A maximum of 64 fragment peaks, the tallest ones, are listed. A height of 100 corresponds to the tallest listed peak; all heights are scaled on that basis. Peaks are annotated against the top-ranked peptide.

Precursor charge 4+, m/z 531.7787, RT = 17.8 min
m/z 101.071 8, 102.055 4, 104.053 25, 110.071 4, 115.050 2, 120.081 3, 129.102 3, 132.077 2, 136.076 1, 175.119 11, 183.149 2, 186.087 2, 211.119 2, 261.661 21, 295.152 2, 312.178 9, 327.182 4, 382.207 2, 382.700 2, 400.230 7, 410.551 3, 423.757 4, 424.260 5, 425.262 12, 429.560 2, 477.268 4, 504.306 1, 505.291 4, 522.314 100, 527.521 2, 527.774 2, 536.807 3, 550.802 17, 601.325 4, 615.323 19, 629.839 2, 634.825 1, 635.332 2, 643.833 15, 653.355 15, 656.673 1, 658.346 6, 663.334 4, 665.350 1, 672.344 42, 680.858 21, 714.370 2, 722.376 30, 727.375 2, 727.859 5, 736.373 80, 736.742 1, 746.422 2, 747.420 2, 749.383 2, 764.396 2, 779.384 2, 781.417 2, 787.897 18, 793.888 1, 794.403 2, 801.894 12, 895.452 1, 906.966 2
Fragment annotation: 175.119: y1 +R | 312.178: y2 +H | 425.262: y3 +L | 522.314: y4 +P | 261.661: y4 2+ | 653.355: y5 +M | 327.182: y5 2+ | 781.417: y6 +Q | 895.452: y8 +GG | 400.230: b8 2+ | 477.268: b10 2+ +PG | 550.802: b11 2+ +F | 615.323: b12 2+ +E | 410.551: b12 3+ | 643.833: b13 2+ +G | 429.560: b13 3+ | 672.344: b14 2+ +G | 736.373: b15 2+ +Q | 801.894: b16 2+ +M | 906.966: b18 2+ +PL | 295.152: y2-NH3 | 504.306: y4-H2O | 505.291: y4-NH3 | 382.700: y6-NH3 2+ | 211.119: b2-NH3 | 634.825: b13-H2O 2+ | 727.375: b15-H2O 2+ | 727.859: b15-NH3 2+ | 527.521: prec-NH3 4+ | 115.050: int GG | 186.087: int GQ | 101.071: imm. Q | 102.055: imm. E | 104.053: imm. M | 110.071: imm. H | 120.081: imm. F | 527.774: prec-NH3 4+ iso1 | 635.332: b13-H2O 2+ iso1
Matches:
  ARSGGTIRPGFEGGQMPLHR, probability 99%
Mods: none
Molecular formula: C90H146N32O26S
Error: +2.4 ppm
Share of listed intensity explained: 78%
Bonds covered: 11 of 19
Protein: Large ribosomal subunit protein uL15 (rplO, B2UQM8)
Location: 41-60
Protein's organism: Akkermansia muciniphila
Stretches of unproven order: A1-R8, P9-G10

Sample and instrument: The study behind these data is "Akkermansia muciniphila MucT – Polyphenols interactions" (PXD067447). Source organism: Akkermansia muciniphila ATCC BAA-835. Experimental condition: strain: MucT (ATCC BAA-835); material: cells; medium: basal medium; treatment: vehicle control; time: 21 h. Enzymatic digestion was performed using trypsin. Peptides were fragmented with HCD and the spectra were recorded on Orbitrap Exploris 480.